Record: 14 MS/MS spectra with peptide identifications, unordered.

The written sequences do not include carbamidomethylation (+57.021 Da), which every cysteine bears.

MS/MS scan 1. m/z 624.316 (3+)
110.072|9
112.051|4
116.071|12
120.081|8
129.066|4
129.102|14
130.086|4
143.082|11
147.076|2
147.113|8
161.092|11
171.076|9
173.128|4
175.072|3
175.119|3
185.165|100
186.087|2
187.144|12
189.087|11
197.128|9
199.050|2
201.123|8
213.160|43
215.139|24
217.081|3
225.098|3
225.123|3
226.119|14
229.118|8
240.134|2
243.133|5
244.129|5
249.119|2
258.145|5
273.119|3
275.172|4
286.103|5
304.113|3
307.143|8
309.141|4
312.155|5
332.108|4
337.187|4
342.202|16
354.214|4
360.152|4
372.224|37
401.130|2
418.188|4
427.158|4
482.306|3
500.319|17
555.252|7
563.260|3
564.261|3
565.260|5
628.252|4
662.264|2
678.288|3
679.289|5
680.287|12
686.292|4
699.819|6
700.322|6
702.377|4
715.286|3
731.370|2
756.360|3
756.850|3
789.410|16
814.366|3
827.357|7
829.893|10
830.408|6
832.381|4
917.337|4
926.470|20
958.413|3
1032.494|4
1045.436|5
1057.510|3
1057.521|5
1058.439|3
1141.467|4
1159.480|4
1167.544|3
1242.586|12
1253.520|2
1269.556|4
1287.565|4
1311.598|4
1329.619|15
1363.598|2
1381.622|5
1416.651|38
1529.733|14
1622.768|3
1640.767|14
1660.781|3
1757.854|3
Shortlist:
- LVEISSGQMHSSDKPQK	99%
Peaks accounted for:
imm(H) 110.072
y1-H2O 129.102
y1-NH3 130.086
internal SS-CO 147.076
y1 147.113
internal IS-CO 173.128
internal SS 175.072
a2 185.165
internal GQ 186.087
internal IS 201.123
b2 213.160
internal EI-CO 215.139
internal HS 225.098
internal EI-H2O 225.123
internal PQ 226.119
internal VE 229.118
internal EI 243.133
internal DK 244.129
y2-NH3 258.145
internal SGQ 273.119
y2 275.172
b3 342.202
y3-H2O 354.214
internal SSGQ 360.152
y3 372.224
internal HSSD 427.158
y4-H2O 482.306
y4 500.319
y13-H2O^2+ 699.819
y13-NH3^2+ 700.322
y6 702.377
y14-H2O^2+ 756.360
y7 789.410
y15^2+ 829.893
y8 926.470
y9 1057.510
y11 1242.586
y12 1329.619
y13 1416.651
y14 1529.733
y15-H2O 1640.767
y16 1757.854

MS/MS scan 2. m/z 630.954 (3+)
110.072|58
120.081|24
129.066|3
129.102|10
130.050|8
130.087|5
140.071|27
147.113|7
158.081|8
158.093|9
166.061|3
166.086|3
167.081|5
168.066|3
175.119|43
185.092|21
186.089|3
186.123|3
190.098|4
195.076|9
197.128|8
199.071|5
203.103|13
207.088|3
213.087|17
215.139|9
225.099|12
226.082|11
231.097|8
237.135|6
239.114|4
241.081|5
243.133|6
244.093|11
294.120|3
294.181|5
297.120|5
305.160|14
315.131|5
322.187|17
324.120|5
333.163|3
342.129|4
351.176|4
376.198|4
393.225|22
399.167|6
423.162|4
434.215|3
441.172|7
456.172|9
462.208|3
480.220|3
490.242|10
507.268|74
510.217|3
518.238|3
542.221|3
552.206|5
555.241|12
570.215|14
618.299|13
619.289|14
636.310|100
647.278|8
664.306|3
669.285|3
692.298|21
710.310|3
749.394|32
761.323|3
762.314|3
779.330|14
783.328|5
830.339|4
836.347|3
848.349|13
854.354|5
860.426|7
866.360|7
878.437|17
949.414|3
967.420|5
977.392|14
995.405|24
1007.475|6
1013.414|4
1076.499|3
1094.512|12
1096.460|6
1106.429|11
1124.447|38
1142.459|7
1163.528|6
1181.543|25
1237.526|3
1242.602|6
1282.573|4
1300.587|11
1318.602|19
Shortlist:
- ETENVHSSEEIENAFR	99%
Peaks accounted for:
imm(H) 110.072
imm(F) 120.081
y1-NH3 158.093
y1 175.119
internal NA 186.089
a2 203.103
internal HS-H2O 207.088
b2-H2O 213.087
internal EI-CO 215.139
internal HS 225.099
internal EN-H2O 226.082
b2 231.097
internal VH 237.135
internal EI 243.133
internal EN 244.093
internal ENA-H2O 297.120
y2-NH3 305.160
internal ENA 315.131
y2 322.187
b3-H2O 342.129
internal NVH 351.176
y3-NH3 376.198
y3 393.225
internal HSSE 441.172
b4-H2O 456.172
internal ENVH 480.220
y4-NH3 490.242
y4 507.268
b5-H2O 555.241
y5-H2O 618.299
y5-NH3 619.289
y5 636.310
b6-H2O 692.298
b6 710.310
y6 749.394
b7-H2O 779.330
y7-H2O 860.426
b8-H2O 866.360
y7 878.437
b9-H2O 995.405
y8 1007.475
b9 1013.414
y9-H2O 1076.499
y9 1094.512
b10-H2O 1124.447
b10 1142.459
y10-H2O 1163.528
y10 1181.543
b11-H2O 1237.526
y11-H2O 1300.587
y11 1318.602

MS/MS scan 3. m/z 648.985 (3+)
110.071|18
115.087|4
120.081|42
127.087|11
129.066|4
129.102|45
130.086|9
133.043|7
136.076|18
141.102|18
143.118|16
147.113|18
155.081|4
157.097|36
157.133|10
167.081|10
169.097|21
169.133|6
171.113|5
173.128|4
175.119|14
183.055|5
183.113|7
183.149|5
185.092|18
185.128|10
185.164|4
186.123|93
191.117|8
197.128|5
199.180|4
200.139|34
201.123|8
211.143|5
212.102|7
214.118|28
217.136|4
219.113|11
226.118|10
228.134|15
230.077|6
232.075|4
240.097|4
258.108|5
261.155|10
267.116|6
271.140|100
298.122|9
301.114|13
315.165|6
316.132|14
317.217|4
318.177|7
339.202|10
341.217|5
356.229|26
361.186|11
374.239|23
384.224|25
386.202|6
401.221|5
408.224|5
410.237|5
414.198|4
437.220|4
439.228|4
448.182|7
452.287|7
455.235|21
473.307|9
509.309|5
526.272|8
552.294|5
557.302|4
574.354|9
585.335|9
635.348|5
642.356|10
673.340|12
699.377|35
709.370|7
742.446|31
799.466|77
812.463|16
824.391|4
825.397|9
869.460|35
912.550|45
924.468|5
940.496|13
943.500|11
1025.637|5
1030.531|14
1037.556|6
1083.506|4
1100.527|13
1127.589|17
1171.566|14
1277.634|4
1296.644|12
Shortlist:
- NVFAGGDIACAPVFAHGNK	99%
Peaks accounted for:
imm(H) 110.071
imm(F) 120.081
y1-H2O 129.102
y1-NH3 130.086
imm(C(cam)) 133.043
y1 147.113
a2 186.123
b2 214.118
internal GGD 230.077
y2 261.155
internal AGGD 301.114
y3 318.177
b3 361.186
y4 455.235
y5 526.272
internal PVFAH 552.294
y6 673.340
y8 869.460
y9 940.496
y10-NH3 1083.506
y10 1100.527
y11 1171.566

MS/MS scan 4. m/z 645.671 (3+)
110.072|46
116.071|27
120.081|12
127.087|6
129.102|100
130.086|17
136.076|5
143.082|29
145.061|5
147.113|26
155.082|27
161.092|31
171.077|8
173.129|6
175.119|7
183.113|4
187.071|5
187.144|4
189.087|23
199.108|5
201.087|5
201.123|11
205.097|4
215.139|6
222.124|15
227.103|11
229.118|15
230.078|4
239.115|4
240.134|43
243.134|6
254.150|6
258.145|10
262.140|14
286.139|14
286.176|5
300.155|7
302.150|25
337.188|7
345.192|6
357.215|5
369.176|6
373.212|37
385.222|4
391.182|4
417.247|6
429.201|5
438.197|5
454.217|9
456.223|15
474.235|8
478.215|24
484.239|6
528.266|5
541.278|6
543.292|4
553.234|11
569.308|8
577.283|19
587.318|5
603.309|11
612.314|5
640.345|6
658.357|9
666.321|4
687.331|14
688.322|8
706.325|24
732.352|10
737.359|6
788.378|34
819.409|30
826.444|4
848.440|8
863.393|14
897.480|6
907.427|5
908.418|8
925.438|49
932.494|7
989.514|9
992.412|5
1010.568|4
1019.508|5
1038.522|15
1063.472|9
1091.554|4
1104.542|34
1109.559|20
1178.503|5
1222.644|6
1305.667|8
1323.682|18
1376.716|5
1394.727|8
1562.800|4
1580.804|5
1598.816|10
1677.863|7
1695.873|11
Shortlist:
- [Gln->pyro-Glu]-QKPGFATIAIHTGQEPEK	99%
Peaks accounted for:
imm(H) 110.072
imm(F) 120.081
internal PG-CO 127.087
y1-H2O 129.102
y1-NH3 130.086
y1 147.113
internal PG 155.082
internal TI-CO 187.144
internal EP-CO 199.108
internal GF 205.097
internal TI 215.139
b2-H2O 222.124
internal EP 227.103
internal HT 239.115
b2 240.134
y2-H2O 258.145
b5-H2O^2+ 262.140
internal ATI 286.176
internal PGF 302.150
b3 337.188
internal ATIA 357.215
y3 373.212
y8-H2O^2+ 454.217
internal PGFAT 474.235
y4-H2O 484.239
b5 541.278
internal PGFATI 587.318
y11-NH3^2+ 603.309
b6 612.314
y6 687.331
y7 788.378
b8 826.444
y16^2+ 848.440
b9 897.480
y8-H2O 907.427
y8-NH3 908.418
y8 925.438
b10 1010.568
y9 1038.522
y10-H2O 1091.554
y10 1109.559
y11 1222.644
y12 1323.682
y13-H2O 1376.716
y13 1394.727
b15 1562.800
y15-H2O 1580.804
y15 1598.816
y16-H2O 1677.863
y16 1695.873

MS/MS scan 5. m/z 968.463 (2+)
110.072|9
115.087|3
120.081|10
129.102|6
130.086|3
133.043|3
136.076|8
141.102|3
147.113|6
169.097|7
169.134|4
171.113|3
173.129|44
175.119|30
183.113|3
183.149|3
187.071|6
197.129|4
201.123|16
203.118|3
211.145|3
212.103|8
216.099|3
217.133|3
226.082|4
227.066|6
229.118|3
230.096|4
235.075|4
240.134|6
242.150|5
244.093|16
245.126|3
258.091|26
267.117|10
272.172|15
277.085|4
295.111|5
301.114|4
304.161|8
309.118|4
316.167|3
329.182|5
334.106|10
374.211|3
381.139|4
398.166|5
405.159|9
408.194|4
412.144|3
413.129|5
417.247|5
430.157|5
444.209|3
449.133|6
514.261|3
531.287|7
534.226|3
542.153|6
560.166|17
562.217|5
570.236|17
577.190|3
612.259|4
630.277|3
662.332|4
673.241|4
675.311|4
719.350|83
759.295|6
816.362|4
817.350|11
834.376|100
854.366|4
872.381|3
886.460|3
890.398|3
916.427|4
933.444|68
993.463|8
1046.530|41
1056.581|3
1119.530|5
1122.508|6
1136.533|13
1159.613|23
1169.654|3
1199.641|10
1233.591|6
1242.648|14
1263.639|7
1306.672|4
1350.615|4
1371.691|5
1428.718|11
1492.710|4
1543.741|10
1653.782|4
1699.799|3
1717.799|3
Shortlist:
- SIQDGEM[Oxidation]LLVDGMNLER	99%
Peaks accounted for:
a2 173.129
y1 175.119
b2-H2O 183.113
internal GE 187.071
b2 201.123
internal QD-CO 216.099
internal IQ 242.150
internal QD 244.093
internal EM[Oxidation] 277.085
internal QDG 301.114
y2 304.161
b3 329.182
internal GEM[Oxidation] 334.106
internal M[Oxidation]LL 374.211
y3 417.247
internal QDGE 430.157
b4 444.209
internal DGEM[Oxidation] 449.133
y4-NH3 514.261
y4 531.287
b6-H2O 612.259
b6 630.277
y5 662.332
y6 719.350
b7-H2O 759.295
y7-H2O 816.362
y7-NH3 817.350
y7 834.376
b8-H2O 872.381
b8 890.398
y8-NH3 916.427
y8 933.444
y9 1046.530
y10 1159.613
y11-CH4SO 1242.648
y12-CH4SO 1371.691
y13-CH4SO 1428.718
y13 1492.710
y14-CH4SO 1543.741
y15-H2O 1717.799

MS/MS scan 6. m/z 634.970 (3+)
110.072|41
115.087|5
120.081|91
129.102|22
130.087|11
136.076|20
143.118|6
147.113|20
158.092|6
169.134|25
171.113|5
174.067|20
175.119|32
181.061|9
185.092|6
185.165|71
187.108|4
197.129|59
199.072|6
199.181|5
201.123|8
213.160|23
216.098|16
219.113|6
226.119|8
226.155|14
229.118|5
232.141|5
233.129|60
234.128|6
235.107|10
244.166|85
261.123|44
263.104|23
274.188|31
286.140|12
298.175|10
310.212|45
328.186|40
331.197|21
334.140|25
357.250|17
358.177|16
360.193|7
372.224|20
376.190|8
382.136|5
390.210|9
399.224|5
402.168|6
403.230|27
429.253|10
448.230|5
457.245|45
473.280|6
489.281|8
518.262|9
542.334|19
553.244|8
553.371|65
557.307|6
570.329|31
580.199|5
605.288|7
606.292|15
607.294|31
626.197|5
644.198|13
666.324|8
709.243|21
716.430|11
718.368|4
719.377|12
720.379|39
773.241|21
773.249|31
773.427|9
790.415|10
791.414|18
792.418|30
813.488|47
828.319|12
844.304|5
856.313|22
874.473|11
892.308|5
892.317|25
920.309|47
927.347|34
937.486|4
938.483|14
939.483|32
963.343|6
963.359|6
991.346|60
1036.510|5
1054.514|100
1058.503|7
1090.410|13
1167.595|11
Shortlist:
- M[Oxidation]DEDHEFAVPYPVIPK	99%
Peaks accounted for:
imm(H) 110.072
imm(F) 120.081
y1-H2O 129.102
y1-NH3 130.087
imm(Y) 136.076
y1 147.113
b2-CH4SO 199.072
y2-H2O 226.155
y2 244.166
internal PVI 310.212
y3 357.250
internal PYP 358.177
internal VPY 360.193
internal EDH 382.136
internal VPYP 457.245
y5 553.371
internal PYPVI 570.329
b5-CH4SO 580.199
b5 644.198
b6-CH4SO 709.243
y6 716.430
b6 773.241
y7 813.488
b7-CH4SO 856.313
a7 892.317
b7 920.309
b8-CH4SO 927.347
b8 991.346
b9 1090.410

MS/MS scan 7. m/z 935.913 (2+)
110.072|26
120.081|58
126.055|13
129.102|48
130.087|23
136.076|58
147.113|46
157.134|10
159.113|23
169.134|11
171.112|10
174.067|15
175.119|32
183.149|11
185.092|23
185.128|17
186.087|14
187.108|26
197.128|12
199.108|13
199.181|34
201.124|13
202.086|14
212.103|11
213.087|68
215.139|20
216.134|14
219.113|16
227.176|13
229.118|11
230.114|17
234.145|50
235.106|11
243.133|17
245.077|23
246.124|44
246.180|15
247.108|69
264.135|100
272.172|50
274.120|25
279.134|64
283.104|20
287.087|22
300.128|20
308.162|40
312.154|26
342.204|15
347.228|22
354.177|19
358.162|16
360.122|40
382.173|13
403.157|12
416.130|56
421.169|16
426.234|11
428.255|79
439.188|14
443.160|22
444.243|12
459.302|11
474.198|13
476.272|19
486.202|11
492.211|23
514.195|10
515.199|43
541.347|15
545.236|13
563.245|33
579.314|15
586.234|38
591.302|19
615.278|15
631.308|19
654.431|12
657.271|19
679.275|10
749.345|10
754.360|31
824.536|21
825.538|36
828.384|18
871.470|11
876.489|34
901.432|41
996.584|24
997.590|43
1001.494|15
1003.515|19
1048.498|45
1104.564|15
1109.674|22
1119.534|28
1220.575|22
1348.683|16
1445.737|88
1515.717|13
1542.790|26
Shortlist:
- QYPDM[Oxidation]TAFFYDELSK	99%
Peaks accounted for:
imm(F) 120.081
y1-H2O 129.102
y1-NH3 130.087
imm(Y) 136.076
y1 147.113
y2-H2O 216.134
y2 234.145
a2 264.135
b2-H2O 274.120
y3 347.228
internal DEL 358.162
internal PDM[Oxidation] 360.122
y4 476.272
b4-H2O 486.202
y5 591.302
internal PDM[Oxidation]TAF 679.275
y6 754.360
y7 901.432
y8 1048.498
y9 1119.534
y10 1220.575

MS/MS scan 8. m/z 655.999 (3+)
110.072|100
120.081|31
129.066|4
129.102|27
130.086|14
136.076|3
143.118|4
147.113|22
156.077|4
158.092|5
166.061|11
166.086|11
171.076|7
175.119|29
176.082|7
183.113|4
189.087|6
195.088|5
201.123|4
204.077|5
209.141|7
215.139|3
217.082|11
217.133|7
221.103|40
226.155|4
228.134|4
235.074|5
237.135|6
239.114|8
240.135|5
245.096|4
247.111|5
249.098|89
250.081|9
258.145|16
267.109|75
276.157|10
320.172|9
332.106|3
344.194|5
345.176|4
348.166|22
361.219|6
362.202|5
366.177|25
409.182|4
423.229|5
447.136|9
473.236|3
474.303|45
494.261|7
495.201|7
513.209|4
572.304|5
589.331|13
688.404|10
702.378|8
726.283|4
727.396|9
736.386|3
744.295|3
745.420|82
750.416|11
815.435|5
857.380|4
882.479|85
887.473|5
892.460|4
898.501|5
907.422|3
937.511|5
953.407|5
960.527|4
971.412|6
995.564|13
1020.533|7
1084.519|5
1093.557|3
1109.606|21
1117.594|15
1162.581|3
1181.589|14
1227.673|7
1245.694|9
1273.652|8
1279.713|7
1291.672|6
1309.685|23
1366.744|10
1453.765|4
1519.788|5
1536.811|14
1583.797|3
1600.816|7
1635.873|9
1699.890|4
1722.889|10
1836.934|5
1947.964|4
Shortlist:
- EHVM[Oxidation]SSGINLHGVDLSVR	99%
Peaks accounted for:
imm(H) 110.072
y1-NH3 158.092
y1 175.119
internal LS-H2O 183.113
internal HG 195.088
internal LS 201.123
internal HV-CO 209.141
internal IN 228.134
internal M[Oxidation]S 235.074
internal HV 237.135
a2 239.114
internal SGI-H2O 240.135
internal VM[Oxidation] 247.111
b2-H2O 249.098
internal SGI 258.145
b2 267.109
y3-NH3 344.194
internal SSGI 345.176
b3-H2O 348.166
y3 361.219
b3 366.177
internal HGVD 409.182
y4 474.303
b4-H2O 495.201
b4 513.209
y5-NH3 572.304
y5 589.331
y6 688.404
b7-H2O 726.283
y14^2+ 727.396
b7 744.295
y7 745.420
b8 857.380
y8 882.479
b9-CH4SO 907.422
b9-H2O 953.407
y9 995.564
b10 1084.519
y10 1109.606
y12 1279.713
y13 1366.744
y14 1453.765
y15-CH4SO 1536.811
y15-NH3 1583.797
y15 1600.816
y16-CH4SO 1635.873
y16 1699.890
y17 1836.934

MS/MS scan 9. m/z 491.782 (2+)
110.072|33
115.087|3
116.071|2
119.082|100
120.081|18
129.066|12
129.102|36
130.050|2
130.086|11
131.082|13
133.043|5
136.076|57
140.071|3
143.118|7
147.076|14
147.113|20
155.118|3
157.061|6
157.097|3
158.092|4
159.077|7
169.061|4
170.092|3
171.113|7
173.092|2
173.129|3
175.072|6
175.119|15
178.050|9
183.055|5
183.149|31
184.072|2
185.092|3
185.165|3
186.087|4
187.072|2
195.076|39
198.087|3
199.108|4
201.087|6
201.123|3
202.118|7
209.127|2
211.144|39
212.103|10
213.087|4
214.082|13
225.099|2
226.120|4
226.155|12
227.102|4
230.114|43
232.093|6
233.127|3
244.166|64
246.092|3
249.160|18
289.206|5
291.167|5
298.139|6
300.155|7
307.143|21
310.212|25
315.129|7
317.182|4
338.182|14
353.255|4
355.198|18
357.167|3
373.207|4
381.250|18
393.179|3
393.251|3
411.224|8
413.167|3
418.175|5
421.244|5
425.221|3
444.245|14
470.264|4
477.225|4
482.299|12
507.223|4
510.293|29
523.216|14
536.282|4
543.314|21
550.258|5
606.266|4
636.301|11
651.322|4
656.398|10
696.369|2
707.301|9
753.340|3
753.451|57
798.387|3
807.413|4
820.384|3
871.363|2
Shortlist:
- TQPLVAEPK	99%
Peaks accounted for:
y1-H2O 129.102
y1-NH3 130.086
y1 147.113
a2 202.118
b2-H2O 212.103
b2-NH3 213.087
y2-H2O 226.155
b2 230.114
y2 244.166
internal AEP 298.139
internal VAE 300.155
internal PLV 310.212
y3-H2O 355.198
y3 373.207
internal PLVA 381.250
y4 444.245
internal PLVAE 510.293
y5 543.314
y6 656.398
y7 753.451

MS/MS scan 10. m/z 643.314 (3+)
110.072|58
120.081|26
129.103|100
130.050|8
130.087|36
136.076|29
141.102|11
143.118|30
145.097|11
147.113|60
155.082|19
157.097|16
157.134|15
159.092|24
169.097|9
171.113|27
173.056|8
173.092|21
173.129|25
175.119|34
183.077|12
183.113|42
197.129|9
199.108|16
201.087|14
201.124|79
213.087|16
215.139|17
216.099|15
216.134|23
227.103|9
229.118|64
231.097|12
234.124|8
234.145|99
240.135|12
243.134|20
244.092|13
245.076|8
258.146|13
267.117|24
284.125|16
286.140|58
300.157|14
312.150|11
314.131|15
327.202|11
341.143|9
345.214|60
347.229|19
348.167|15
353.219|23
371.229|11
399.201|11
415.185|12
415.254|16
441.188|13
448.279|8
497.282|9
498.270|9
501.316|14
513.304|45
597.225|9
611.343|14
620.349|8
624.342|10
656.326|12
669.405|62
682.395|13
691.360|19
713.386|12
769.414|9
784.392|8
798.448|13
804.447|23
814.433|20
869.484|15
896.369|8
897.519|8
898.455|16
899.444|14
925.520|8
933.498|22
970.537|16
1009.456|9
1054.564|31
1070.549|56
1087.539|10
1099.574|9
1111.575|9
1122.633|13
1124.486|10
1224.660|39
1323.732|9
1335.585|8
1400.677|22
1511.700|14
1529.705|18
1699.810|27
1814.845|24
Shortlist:
- IDGLEDSQHEIENTISK	99%
Peaks accounted for:
imm(H) 110.072
y1-H2O 129.103
y1-NH3 130.087
y1 147.113
a2 201.124
y2-H2O 216.134
b2 229.118
y2 234.145
a3 258.146
b3 286.140
internal GLE 300.157
y3 347.229
internal DGLE 415.185
y4 448.279
y6 691.360
y7 804.447
y8 933.498
y9 1070.549
b10 1124.486
y12 1400.677
y13-H2O 1511.700
y13 1529.705
y15 1699.810
y16 1814.845

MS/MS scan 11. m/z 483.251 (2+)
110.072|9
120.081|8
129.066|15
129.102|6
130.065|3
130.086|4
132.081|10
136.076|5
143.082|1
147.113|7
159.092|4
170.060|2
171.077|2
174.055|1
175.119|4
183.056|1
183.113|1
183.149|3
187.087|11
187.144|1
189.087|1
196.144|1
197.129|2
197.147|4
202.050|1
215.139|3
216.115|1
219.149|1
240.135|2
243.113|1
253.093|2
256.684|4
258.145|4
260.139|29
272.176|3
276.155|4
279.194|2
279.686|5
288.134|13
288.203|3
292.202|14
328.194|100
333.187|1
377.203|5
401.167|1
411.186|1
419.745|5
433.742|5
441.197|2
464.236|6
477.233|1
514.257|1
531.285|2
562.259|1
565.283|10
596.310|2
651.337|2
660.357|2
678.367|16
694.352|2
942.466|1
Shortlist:
- TWITSTEK	99%
Peaks accounted for:
y1-H2O 129.102
y1-NH3 130.086
y1 147.113
imm(W) 159.092
y2-H2O 258.145
a2 260.139
y2 276.155
b2 288.134
y3 377.203
y4 464.236
y5 565.283
y6-H2O 660.357
y6 678.367

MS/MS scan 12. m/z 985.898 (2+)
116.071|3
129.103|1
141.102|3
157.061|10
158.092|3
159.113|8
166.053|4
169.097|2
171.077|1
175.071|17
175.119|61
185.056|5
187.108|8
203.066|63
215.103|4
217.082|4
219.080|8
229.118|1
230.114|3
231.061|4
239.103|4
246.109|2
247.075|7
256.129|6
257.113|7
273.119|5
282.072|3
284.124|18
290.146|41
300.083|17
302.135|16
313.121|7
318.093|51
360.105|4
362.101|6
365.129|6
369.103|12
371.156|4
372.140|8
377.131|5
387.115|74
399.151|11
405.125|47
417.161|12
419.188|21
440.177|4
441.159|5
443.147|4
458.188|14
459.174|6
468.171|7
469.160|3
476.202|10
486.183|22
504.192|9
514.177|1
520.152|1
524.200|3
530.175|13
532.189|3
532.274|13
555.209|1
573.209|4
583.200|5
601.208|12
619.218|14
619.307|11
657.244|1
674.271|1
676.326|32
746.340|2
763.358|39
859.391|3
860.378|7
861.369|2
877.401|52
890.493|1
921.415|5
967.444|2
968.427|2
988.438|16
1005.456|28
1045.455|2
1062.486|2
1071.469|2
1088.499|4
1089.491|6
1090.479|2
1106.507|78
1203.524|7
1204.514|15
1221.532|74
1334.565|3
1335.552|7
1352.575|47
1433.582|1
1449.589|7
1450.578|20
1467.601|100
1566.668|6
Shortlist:
- SDDSVDMDTQNSGSLEDR	99%
Peaks accounted for:
y1-NH3 158.092
internal SV-CO 159.113
internal SV-H2O 169.097
a2 175.071
y1 175.119
b2-H2O 185.056
internal SV 187.108
b2 203.066
internal VD 215.103
internal DT 217.082
internal DM-CO 219.080
internal TQ 230.114
internal DD 231.061
internal DM 247.075
y2-NH3 273.119
internal DSV-H2O 284.124
y2 290.146
b3-H2O 300.083
internal DSV 302.135
b3 318.093
internal DMD 362.101
a4 377.131
b4-H2O 387.115
b4 405.125
internal DDSV 417.161
y3 419.188
a5 476.202
b5-H2O 486.183
b5 504.192
y4 532.274
b6-H2O 601.208
b6 619.218
y5 619.307
y6 676.326
y7 763.358
y8-H2O 859.391
y8-NH3 860.378
y8 877.401
y9-NH3 988.438
y9 1005.456
y10-H2O 1088.499
y10-NH3 1089.491
y10 1106.507
y11-H2O 1203.524
y11-NH3 1204.514
y11 1221.532
y12-H2O 1334.565
y12-NH3 1335.552
y12 1352.575
y13-H2O 1449.589
y13-NH3 1450.578
y13 1467.601
y14 1566.668

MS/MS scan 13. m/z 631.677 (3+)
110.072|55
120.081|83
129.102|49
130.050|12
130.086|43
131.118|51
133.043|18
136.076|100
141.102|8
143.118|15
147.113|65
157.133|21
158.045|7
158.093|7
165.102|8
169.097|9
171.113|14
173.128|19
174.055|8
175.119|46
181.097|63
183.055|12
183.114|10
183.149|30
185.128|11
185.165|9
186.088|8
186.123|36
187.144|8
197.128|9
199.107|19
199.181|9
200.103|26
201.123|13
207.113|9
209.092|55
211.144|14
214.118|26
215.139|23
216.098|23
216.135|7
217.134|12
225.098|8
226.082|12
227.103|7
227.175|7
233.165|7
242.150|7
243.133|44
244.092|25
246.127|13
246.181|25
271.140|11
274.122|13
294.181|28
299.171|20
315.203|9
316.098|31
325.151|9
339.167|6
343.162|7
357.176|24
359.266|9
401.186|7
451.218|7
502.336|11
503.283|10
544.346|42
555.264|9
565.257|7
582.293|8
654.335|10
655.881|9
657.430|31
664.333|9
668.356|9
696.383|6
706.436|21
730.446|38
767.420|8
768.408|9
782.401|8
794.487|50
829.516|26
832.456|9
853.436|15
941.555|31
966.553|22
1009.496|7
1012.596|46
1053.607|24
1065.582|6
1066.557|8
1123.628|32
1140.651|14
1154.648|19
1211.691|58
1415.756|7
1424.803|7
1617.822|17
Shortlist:
- EPLENVAQAFHIGQIVK	99%
Peaks accounted for:
imm(H) 110.072
imm(F) 120.081
y1-H2O 129.102
y1-NH3 130.086
y1 147.113
a2 199.107
b2-H2O 209.092
b2 227.103
y2 246.181
internal AQA 271.140
internal VAQ 299.171
internal ENV-H2O 325.151
internal LEN-H2O 339.167
internal ENV 343.162
internal LEN 357.176
y3 359.266
b4-H2O 451.218
y5 544.346
b5-H2O 565.257
y12^2+ 655.881
y6 657.430
b6-H2O 664.333
y7 794.487
y8 941.555
y9 1012.596
y10-NH3 1123.628
y10 1140.651
y11 1211.691
y13 1424.803

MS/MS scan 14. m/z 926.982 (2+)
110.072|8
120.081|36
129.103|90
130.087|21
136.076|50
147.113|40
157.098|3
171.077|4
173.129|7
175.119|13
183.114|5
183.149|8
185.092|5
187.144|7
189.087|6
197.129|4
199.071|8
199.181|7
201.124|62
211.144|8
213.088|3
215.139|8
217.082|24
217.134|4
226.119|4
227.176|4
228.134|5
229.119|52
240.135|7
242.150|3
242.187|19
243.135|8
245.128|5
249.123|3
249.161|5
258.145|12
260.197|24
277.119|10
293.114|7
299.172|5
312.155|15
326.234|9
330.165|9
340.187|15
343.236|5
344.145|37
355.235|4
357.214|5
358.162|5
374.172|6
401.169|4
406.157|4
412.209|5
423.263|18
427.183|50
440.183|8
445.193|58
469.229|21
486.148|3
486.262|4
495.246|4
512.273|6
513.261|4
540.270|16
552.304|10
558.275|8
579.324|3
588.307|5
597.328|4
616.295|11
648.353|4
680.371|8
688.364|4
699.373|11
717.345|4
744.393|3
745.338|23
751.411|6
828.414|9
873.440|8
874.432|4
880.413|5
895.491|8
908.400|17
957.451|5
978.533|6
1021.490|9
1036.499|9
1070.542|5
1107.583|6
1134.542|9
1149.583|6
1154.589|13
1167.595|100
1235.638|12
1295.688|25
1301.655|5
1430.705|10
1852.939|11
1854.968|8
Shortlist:
- DLDTLKPLEEFEYLK	99%
Peaks accounted for:
imm(F) 120.081
y1-H2O 129.103
y1-NH3 130.087
imm(Y) 136.076
y1 147.113
internal PL-CO 183.149
internal TL-CO 187.144
internal DT-CO 189.087
internal TL-H2O 197.129
internal DT-H2O 199.071
a2 201.124
internal PL 211.144
internal TL 215.139
internal DT 217.082
b2 229.119
y2-H2O 242.187
internal LE 243.135
internal EF-CO 249.123
y2 260.197
internal EF 277.119
internal EY 293.114
internal LDT-H2O 312.155
internal LDT 330.165
internal PLE 340.187
internal TLK 343.236
b3 344.145
y3 423.263
b4-H2O 427.183
internal FEY 440.183
b4 445.193
internal PLEE 469.229
b5-H2O 540.270
y4 552.304
b5 558.275
internal PLEEF 616.295
y10^2+ 648.353
y5 699.373
internal PLEEFE 745.338
y6 828.414
y7 957.451
y8 1070.542
y9-H2O 1149.583
b10 1154.589
y9 1167.595
y10 1295.688
b11 1301.655
b12 1430.705

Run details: Species listed for the study: Spodoptera frugiperda and Trichoplusia ni. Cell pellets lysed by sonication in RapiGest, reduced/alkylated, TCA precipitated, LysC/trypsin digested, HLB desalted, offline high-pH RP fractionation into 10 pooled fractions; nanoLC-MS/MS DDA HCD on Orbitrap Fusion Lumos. Protease for the digest: trypsin. The software merged each recognised isotope cluster into one peak at charge 1.